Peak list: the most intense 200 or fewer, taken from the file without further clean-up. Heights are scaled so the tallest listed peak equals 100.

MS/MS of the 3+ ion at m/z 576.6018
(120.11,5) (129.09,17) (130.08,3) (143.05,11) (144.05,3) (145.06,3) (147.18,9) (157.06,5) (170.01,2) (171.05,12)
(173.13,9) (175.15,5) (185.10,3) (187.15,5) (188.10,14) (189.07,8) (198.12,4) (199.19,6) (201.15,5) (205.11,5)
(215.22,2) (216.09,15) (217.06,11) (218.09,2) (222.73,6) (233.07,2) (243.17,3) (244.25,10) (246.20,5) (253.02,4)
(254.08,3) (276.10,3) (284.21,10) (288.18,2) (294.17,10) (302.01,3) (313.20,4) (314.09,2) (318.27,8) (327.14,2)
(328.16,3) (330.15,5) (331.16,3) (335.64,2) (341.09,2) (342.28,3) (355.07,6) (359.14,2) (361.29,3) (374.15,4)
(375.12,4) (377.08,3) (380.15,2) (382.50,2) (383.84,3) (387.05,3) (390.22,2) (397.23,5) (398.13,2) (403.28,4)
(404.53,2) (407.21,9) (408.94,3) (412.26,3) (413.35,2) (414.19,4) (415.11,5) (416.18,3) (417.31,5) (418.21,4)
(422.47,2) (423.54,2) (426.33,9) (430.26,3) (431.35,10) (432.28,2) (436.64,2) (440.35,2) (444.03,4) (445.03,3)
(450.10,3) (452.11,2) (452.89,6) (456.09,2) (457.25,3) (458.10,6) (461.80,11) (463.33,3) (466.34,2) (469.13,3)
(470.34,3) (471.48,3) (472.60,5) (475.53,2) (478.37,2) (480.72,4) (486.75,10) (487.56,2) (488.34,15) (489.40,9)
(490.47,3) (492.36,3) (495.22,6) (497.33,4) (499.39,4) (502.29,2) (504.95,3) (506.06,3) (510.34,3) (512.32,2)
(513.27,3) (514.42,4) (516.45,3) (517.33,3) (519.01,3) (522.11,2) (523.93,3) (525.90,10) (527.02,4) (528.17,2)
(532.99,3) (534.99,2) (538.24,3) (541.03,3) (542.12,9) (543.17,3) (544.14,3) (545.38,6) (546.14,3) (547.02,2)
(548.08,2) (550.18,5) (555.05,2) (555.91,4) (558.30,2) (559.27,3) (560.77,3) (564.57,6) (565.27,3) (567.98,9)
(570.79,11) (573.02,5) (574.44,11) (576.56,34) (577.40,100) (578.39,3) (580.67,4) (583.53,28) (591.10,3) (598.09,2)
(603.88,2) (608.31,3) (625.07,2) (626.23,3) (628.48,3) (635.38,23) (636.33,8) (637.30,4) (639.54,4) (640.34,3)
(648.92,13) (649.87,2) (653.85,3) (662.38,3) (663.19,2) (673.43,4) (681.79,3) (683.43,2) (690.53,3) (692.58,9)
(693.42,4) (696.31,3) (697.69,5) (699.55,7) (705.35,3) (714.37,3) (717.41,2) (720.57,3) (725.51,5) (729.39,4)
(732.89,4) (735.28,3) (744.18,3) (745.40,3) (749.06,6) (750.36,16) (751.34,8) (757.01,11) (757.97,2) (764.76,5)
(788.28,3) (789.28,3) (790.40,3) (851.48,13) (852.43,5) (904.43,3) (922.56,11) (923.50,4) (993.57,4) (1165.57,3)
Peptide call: NTDTMN[Deamidated]GAATDFGGKVK (very high)
Theoretical neutral mass: 1726.7832 Da; Precursor mass error: +0.2 ppm; Bond coverage: 14 of 16; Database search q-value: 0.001; Stretches of unproven order: N1-T2, G14-K15
Peak identities: imm. F 120.11, y1-H2O 129.09, y1 147.18, a2 188.10, b2-H2O 198.12, b2 216.09, y2 246.20, b4-NH3 415.11, y8++ 426.33, y4 431.35, y9++ 461.80, y5-H2O 470.34, y5 488.34, y10++ 497.33, y11++ 525.90, prec-H2O+++ 570.79, y12++ 583.53, y6 635.38, y6 M+1 636.33, y13++ 648.92, y14++ 699.55, b7 735.28, y7 750.36, y7 M+1 751.34, y15++ 757.01, y8 851.48, y8 M+1 852.43, y9 922.56, y9 M+1 923.50, y10 993.57, y12 1165.57

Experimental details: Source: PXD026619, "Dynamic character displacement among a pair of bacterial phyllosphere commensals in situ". Species listed for the study: Rhizobium sp. Leaf68 and Sphingomonas sp. Leaf257. Protease used: trypsin. Setup: Orbitrap Fusion, HCD. Expect fragment mass errors of up to 0.5 m/z.